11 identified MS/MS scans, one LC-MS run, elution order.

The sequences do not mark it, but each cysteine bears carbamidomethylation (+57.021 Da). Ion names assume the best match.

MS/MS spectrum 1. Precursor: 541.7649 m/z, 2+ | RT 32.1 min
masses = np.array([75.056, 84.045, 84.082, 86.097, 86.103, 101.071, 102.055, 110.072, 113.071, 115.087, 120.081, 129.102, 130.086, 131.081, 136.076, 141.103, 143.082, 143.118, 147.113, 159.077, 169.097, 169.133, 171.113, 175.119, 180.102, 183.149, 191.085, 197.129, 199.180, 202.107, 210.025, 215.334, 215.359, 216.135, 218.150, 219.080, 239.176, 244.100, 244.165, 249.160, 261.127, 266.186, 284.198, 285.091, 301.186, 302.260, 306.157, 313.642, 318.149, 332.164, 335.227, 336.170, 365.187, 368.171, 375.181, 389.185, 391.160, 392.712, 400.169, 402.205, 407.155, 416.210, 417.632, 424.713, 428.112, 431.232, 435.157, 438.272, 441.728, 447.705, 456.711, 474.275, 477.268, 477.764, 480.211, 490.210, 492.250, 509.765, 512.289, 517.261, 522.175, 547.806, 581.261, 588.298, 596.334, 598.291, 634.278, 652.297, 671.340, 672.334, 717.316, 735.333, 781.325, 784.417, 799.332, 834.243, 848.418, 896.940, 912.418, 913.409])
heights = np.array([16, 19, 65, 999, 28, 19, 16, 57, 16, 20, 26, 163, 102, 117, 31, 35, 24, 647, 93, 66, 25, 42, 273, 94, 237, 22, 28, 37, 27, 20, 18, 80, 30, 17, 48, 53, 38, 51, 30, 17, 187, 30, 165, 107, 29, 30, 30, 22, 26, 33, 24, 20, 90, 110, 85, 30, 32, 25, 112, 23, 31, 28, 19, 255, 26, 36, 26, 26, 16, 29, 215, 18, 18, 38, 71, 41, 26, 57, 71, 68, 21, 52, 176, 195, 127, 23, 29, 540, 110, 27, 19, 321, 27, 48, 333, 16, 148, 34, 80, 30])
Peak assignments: y1 147.113, y2 218.150, y3 365.187, y4 480.211, y5 581.261, y6 652.297, y7 799.332, y7++ 400.169, y8 912.418, y8++ 456.711, b2 171.113, b3 284.198, b4 431.232, y1-H2O 129.102, y1-NH3 130.086, y3-CH4SO 301.186, y5-CH4SO 517.261, y6-CH4SO 588.298, y6-H2O 634.278, y7-CH4SO 735.333, y7-H2O 781.325, y7-CH4SO++ 368.171, y7-H2O++ 391.160, y8-CH4SO 848.418, y8-CH4SO++ 424.713, y8-H2O++ 447.705, b3-H2O 266.186, b5-CH4SO 438.272, a2 143.118, prec-CH4SO++ 509.765, int M(+15.99)A-CO 191.085, int M(+15.99)A 219.080, int IM(+15.99) 261.127, int IM(+15.99)A 332.164, int M(+15.99)ATD 435.157, K-NH3 immonium 84.082, L/I immonium 86.097
Top candidate: GIIM(+15.99)ATDM(+15.99)AK, secure, 99%

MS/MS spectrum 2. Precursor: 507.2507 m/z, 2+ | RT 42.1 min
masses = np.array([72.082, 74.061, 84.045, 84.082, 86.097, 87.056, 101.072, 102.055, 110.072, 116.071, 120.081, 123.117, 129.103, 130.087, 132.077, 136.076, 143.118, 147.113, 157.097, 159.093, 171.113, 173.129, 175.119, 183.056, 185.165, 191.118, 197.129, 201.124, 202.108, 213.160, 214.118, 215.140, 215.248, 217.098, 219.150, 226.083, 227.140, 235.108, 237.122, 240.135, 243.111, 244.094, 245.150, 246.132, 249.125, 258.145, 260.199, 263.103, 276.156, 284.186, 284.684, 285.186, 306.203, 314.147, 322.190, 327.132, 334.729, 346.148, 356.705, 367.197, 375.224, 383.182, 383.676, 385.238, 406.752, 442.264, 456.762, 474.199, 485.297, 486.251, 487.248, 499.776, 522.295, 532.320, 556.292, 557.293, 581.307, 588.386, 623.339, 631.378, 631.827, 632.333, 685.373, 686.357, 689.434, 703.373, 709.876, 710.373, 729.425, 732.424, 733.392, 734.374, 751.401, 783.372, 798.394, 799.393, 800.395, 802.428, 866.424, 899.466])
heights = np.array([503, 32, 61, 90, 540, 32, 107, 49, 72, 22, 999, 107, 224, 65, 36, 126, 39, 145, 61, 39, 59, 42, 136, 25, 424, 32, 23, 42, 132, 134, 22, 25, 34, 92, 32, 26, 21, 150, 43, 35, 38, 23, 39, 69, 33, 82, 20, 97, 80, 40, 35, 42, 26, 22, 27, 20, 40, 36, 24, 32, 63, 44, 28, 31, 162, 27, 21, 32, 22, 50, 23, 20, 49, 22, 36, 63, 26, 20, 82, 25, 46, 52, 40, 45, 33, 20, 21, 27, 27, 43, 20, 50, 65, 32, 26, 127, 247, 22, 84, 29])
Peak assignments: y1 147.113, y2 276.156, y3 375.224, y4 522.295, y5 623.339, y6 751.401, y7 866.424, b2 263.103, y1-H2O 129.103, y1-NH3 130.087, y2-H2O 258.145, y6-H2O 733.392, y6-NH3 734.374, y6-H2O++ 367.197, b4-H2O 474.199, a2 235.108, V immonium 72.082, T immonium 74.061, E-H2O immonium 84.045, K-NH3 immonium 84.082, Q immonium 101.072, E immonium 102.055, F immonium 120.081
Top candidate: FDQTFVEK, secure, 99%

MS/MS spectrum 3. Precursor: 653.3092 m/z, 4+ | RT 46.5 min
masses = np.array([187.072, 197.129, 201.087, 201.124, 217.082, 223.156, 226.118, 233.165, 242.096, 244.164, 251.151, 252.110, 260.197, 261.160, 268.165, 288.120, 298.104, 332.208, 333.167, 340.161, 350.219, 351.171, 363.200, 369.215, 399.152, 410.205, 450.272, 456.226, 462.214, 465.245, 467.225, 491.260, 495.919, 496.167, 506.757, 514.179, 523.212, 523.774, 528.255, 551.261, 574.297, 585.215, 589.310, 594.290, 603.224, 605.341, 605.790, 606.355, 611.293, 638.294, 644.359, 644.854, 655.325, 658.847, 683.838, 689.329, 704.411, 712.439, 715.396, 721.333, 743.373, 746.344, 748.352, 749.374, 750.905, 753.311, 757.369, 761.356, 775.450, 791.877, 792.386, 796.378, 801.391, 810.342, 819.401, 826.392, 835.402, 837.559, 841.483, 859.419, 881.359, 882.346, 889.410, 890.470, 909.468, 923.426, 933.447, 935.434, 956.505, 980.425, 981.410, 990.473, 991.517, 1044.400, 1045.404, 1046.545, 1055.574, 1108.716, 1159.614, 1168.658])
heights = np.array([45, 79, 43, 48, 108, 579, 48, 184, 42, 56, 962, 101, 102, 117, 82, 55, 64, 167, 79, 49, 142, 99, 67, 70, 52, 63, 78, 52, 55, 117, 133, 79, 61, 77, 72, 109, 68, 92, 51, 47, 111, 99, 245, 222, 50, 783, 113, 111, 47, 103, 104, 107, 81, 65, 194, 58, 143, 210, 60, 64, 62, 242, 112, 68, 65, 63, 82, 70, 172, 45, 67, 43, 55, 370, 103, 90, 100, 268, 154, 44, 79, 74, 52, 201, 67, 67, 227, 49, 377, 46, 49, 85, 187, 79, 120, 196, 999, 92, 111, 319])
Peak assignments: y3 363.200, y4 491.260, y5 638.294, y6 753.311, y7 810.342, y8 923.426, y8++ 462.214, b2 252.110, b5 611.293, b6 748.352, b10++ 605.790, b11++ 655.325, b12++ 683.838, b12+++ 456.226, b13++ 757.369, y5-CH4SO 574.297, y7-CH4SO 746.344, b3-H2O 333.167, b14-H2O++ 791.877, b15-H2O++ 835.402
Top candidate: HNVPYHPLHDVGFSSLGDM(+15.99)QSTR, probable, 90%
Likely also present: HLVDEPQNLIK, 2+, precursor 653.36. Ions: b2 251.151, y2 260.197, b3 350.219, b4 465.245, b5 594.290, y6 712.439, b7 819.401, y7 841.483, b8 933.447, y8 956.505, y9 1055.574, b10 1159.614, y10 1168.658

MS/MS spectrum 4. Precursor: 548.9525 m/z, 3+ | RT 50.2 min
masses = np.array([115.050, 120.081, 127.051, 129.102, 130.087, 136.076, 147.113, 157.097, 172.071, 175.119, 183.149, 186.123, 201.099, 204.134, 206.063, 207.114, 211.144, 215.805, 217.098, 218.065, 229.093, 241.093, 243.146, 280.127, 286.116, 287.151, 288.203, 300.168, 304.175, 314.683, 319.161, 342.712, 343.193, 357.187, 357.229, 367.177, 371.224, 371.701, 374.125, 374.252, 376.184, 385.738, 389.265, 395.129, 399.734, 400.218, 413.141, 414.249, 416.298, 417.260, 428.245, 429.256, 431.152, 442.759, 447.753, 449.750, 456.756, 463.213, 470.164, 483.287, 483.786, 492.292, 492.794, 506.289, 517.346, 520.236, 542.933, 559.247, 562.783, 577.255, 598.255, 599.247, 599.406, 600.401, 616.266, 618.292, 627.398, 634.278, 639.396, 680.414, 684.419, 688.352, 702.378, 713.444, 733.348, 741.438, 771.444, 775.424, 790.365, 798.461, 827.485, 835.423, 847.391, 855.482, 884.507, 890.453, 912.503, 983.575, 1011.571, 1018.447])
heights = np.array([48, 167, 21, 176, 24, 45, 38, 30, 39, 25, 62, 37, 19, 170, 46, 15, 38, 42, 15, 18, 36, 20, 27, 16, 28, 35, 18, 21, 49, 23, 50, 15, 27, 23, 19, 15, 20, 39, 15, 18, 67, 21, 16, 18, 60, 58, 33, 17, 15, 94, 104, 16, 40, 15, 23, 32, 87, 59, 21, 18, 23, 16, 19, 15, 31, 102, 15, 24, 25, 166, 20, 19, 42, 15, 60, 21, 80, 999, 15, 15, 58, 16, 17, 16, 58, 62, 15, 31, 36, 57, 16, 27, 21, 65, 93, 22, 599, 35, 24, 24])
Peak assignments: y1 147.113, y2 204.134, y3 319.161, y4 376.184, y5 463.213, y6 520.236, y7 577.255, y8 634.278, y9 733.348, y9++ 367.177, y10 790.365, y11 847.391, y14 1018.447, b2 304.175, b3 417.260, b5 627.398, b6 684.419, b6++ 342.712, b7 741.438, b7++ 371.224, b8 798.461, b8++ 399.734, b9 855.482, b9++ 428.245, b10 912.503, b10++ 456.756, b11 1011.571, b11++ 506.289, y1-H2O 129.102, y1-NH3 130.087, y2-H2O 186.123, y7-H2O 559.247, y7-H2O++ 280.127, y8-H2O 616.266, b2-NH3 287.151, b10-H2O++ 447.753, a3 389.265, a5 599.406, a7 713.444, a9 827.485, a10 884.507, a11 983.575, int GG 115.050, int GV 157.097, int GGG 172.071, int IP-CO 183.149, int IP 211.144, int GGGG 229.093, F immonium 120.081
Top candidate: FRIPLGGGGGVGGGSGDGK, secure, 99%

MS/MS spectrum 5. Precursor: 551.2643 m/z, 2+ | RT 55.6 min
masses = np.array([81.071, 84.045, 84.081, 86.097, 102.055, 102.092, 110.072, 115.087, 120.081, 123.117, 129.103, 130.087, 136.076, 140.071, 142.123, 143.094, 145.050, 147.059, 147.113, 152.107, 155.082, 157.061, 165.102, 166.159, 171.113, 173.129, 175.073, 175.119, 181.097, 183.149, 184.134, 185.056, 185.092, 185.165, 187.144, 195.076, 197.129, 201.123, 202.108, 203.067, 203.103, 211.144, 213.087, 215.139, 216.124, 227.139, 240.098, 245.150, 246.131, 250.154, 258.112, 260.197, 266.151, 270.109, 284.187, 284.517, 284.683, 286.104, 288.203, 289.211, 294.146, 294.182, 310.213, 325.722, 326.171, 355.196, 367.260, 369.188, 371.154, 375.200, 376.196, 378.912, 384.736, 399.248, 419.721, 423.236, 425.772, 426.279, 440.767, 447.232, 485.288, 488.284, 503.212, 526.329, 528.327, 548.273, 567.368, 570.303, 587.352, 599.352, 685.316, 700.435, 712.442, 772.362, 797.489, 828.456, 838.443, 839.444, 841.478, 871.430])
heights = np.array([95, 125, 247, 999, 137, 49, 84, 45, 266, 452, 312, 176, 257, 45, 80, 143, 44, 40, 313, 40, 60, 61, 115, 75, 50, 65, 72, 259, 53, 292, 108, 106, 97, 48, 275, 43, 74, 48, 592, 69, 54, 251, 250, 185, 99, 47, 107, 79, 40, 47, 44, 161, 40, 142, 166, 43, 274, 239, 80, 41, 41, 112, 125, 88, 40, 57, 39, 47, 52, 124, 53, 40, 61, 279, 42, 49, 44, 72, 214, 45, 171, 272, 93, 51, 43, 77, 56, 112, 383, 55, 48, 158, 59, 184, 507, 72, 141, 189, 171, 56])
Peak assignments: y1 175.119, y3 423.236, y4 570.303, y6 772.362, y7 871.430, b2-H2O 213.087, a1 102.055, a2 203.103, E-H2O immonium 84.045, F immonium 120.081
Top candidate: ETVSDFTFR, probable, 90%
Likely also present: DSTPLVLAER, 2+, precursor 550.80. Ions: b2 203.067, y3 375.200, y4 488.284, y5 587.352, y6 700.435, y7 797.489

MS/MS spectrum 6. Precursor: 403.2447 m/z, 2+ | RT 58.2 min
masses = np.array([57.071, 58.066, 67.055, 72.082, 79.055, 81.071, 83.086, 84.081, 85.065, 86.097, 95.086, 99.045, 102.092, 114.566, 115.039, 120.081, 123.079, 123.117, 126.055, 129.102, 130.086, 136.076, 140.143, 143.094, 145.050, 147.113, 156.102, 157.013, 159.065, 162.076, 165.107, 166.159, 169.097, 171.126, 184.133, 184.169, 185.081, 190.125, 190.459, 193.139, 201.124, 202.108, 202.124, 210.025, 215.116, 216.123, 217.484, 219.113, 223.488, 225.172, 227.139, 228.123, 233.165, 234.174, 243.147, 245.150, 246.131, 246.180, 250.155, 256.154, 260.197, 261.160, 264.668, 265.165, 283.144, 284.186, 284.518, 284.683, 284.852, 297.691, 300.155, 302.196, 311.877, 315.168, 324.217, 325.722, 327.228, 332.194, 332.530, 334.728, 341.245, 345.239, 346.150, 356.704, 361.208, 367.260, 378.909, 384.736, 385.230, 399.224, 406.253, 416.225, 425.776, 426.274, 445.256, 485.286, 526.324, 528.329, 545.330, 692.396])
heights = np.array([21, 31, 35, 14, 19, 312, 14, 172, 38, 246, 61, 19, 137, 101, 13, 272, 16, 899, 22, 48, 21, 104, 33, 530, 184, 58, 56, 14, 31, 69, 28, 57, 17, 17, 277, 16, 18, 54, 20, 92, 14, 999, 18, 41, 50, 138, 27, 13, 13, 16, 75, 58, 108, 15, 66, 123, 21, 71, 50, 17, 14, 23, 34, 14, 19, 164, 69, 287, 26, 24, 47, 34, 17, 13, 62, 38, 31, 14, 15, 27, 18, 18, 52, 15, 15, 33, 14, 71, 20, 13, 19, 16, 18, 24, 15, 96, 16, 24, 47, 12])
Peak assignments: y1 147.113, y2 246.180, y3 361.208, y5 545.330, y6 692.396, b2 261.160, b3 332.194, y1-H2O 129.102, y1-NH3 130.086, b2-H2O 243.147, a2 233.165, V immonium 72.082, K-NH3 immonium 84.081, L/I immonium 86.097, F immonium 120.081
Top candidate: LFALDVK, probable, 90%

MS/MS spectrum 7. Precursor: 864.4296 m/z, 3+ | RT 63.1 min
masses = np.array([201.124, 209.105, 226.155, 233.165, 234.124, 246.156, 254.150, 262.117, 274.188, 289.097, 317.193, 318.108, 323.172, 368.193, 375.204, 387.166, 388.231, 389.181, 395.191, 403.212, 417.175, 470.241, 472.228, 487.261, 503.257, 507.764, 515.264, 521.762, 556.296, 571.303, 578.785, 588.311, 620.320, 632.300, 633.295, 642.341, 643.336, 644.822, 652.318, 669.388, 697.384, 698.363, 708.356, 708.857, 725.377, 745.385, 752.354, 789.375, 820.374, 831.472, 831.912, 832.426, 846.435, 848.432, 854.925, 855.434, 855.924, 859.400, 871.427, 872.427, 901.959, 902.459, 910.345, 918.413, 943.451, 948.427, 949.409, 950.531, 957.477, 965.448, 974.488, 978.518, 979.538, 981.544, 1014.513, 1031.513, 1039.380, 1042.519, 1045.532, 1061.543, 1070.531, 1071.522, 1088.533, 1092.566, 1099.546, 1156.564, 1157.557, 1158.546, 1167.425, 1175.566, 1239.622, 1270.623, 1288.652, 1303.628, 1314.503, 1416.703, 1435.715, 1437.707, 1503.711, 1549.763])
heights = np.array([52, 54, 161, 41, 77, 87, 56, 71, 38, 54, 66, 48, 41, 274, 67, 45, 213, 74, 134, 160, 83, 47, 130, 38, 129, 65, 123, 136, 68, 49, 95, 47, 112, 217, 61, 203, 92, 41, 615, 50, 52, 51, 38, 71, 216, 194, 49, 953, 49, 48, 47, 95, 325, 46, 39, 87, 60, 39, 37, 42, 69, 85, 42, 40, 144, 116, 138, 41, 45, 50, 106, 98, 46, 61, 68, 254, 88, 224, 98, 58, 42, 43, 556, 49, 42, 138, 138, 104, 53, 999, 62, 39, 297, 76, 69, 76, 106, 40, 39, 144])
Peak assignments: y2 246.156, y3 317.193, y4 388.231, y5 503.257, y6 632.300, y7 745.385, y8 846.435, y9 974.488, y10 1031.513, y11 1088.533, y12 1175.566, y13 1288.652, y13++ 644.822, y14 1435.715, y15 1549.763, y18++ 901.959, b3 403.212, b5 571.303, b6 642.341, b7 789.375, b7++ 395.191, b9 943.451, b9++ 472.228, b10 1042.519, b10++ 521.762, b11 1156.564, b11++ 578.785, b12 1303.628, b12++ 652.318, b13 1416.703, b13++ 708.857, y11-H2O 1070.531, y12-H2O 1157.557, y12-NH3 1158.546, b7-CH4SO 725.377, b10-CH4SO 978.518, b11-CH4SO 1092.566, int LS 201.124, int NF-CO 234.124, int PGV 254.150, int NF 262.117, int PGVN 368.193, int NFL 375.204, int PGVNF 515.264, y18++ M+1 902.459
Top candidate: RVM(+15.99)PAAM(+15.99)PGVNFLSGGQTLEDAAAR, secure, 99%

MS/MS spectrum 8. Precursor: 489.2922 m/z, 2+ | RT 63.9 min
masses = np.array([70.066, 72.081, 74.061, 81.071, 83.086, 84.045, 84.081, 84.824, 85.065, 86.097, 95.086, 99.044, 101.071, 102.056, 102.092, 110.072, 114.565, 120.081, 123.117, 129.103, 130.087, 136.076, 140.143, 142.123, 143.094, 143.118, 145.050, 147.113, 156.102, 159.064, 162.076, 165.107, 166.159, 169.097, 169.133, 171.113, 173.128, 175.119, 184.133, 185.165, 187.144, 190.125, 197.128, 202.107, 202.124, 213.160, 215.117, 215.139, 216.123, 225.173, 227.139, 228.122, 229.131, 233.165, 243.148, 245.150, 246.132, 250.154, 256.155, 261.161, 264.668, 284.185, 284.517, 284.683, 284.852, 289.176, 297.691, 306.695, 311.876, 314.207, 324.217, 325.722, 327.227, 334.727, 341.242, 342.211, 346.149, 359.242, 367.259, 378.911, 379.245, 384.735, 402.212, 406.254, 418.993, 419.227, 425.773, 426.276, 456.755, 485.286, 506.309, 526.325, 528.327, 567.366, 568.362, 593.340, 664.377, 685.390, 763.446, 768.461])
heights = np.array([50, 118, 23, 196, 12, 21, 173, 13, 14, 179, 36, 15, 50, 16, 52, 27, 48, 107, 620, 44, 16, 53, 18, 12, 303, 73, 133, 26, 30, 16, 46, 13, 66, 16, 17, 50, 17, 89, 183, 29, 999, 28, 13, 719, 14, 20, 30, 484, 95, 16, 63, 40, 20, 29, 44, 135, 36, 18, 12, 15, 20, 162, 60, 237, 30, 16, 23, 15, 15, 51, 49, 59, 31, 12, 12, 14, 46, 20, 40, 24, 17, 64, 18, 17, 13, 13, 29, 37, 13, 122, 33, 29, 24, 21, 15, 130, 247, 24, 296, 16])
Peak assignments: y1 175.119, y3 359.242, y4 506.309, y5 593.340, y6 664.377, y7 763.446, b2 215.139, b3 314.207, y2-NH3 229.131, y3-NH3 342.211, b2-H2O 197.128, a1 74.061, a2 187.144, int ASFL 419.227, V immonium 72.081, L/I immonium 86.097, F immonium 120.081
Top candidate: TLVASFLAR, secure, 99%

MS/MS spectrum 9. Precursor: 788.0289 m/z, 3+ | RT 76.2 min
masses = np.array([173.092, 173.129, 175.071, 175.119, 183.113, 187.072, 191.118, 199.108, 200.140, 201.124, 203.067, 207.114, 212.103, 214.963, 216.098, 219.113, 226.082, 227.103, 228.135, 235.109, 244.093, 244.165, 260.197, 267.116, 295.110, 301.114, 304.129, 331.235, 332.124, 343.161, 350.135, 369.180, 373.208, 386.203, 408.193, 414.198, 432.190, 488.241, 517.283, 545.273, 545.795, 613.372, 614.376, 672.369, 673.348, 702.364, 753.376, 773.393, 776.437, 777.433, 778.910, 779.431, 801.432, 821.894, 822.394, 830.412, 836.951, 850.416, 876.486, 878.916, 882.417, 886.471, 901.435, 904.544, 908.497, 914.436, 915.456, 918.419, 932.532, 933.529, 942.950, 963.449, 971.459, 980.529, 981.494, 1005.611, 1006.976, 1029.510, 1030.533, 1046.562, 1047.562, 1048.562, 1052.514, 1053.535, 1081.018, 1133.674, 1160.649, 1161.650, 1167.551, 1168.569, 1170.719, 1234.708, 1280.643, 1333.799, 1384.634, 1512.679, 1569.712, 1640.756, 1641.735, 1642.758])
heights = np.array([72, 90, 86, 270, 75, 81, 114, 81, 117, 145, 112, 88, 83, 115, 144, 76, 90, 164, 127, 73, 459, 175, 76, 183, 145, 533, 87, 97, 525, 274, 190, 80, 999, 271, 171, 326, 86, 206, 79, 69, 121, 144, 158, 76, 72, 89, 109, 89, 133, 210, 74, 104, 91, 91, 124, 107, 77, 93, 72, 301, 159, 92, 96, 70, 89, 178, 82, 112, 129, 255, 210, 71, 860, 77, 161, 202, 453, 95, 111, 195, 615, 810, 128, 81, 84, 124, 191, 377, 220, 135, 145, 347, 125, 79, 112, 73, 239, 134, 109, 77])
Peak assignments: y3 373.208, y4 488.241, y13++ 821.894, y14++ 850.416, y15++ 878.916, y16++ 914.436, y17++ 942.950, y18++ 971.459, y19++ 1006.976, b2 203.067, b3 350.135, b3-H2O 332.124, a2 175.071, int GGP 212.103, y13++ M+1 822.394
Top candidate: DSFAGGAGGPPFRDLENWDPEK, probable, 90%

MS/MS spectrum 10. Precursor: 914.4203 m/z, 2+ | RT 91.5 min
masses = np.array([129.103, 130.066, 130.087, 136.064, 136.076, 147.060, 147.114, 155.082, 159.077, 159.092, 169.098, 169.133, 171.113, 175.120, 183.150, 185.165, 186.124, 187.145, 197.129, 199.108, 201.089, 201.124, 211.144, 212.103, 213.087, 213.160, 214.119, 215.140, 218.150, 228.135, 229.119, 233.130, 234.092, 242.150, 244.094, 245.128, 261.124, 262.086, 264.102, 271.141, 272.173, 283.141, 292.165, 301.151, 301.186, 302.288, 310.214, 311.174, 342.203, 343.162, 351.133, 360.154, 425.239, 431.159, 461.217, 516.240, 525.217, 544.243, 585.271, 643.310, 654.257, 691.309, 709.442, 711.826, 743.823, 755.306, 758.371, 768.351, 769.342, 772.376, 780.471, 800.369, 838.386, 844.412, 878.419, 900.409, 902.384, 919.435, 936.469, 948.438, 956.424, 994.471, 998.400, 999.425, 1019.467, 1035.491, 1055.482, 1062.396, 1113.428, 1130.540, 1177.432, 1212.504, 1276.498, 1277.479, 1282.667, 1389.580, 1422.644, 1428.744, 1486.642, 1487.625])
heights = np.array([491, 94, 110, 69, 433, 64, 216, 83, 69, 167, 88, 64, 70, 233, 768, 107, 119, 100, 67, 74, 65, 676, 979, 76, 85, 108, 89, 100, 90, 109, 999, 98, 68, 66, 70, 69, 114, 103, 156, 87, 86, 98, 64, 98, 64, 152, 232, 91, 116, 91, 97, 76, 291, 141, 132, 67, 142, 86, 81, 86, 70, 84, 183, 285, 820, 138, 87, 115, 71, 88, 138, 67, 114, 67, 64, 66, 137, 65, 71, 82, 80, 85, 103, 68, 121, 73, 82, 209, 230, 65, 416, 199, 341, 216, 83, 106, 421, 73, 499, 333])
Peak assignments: y1 147.114, y2 218.150, y4 525.217, y5 654.257, y6 755.306, y7 902.384, y8 1062.396, y9 1177.432, y10 1276.498, y11 1389.580, y12 1486.642, y12++ 743.823, y13++ 800.369, b2 229.119, b3 342.203, y1-H2O 129.103, y1-NH3 130.087, y3-CH4SO 301.186, y4-CH4SO 461.217, y6-CH4SO 691.309, y8-CH4SO 998.400, y9-CH4SO 1113.428, y10-CH4SO 1212.504, y12-CH4SO 1422.644, y12-CH4SO++ 711.826, a2 201.124, int PLV 310.214, int PLVD 425.239, int PLVDC 585.271
Top candidate: DLIPLVDCFTECM(+15.99)AK, secure, 99%

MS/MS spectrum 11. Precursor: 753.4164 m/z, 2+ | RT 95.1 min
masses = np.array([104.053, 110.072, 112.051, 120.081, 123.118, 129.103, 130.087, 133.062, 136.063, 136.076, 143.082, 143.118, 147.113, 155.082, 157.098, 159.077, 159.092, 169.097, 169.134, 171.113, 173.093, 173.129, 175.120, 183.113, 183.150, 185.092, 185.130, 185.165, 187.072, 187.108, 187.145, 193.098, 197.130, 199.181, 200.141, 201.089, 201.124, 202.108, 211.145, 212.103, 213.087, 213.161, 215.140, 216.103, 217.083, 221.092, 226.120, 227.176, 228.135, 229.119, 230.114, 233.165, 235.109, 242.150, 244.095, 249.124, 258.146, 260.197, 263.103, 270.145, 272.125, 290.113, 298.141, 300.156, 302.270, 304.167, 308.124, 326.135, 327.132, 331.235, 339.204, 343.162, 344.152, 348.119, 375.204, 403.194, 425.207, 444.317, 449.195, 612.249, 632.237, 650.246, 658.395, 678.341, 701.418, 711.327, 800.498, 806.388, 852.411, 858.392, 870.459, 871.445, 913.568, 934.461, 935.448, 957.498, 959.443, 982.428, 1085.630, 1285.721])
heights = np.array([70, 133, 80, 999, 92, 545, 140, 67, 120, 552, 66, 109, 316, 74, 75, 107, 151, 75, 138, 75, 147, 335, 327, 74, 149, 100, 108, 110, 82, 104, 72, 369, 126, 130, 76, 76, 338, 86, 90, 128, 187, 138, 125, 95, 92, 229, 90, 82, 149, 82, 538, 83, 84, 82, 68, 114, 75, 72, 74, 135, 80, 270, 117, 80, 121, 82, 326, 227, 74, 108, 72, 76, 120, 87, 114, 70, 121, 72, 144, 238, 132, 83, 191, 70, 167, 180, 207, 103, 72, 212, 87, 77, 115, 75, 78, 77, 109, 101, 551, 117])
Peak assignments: y1 147.113, y2 260.197, y3 331.235, y4 444.317, y6 701.418, y7 800.498, y8 913.568, y10 1085.630, y12 1285.721, b2 221.092, b3 308.124, y1-H2O 129.103, y1-NH3 130.087, b3-H2O 290.113, b4-H2O 403.194, a2 193.098, int SLG 258.146, Y immonium 136.076
Top candidate: GYSLGDIVQELALK, secure, 99%

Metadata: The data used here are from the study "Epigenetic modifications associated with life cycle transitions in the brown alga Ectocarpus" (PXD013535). Species of origin: Ectocarpus siliculosus. Peptides were produced with trypsin as the protease. Peptides were fragmented with HCD and the spectra were recorded on Q Exactive HF-X.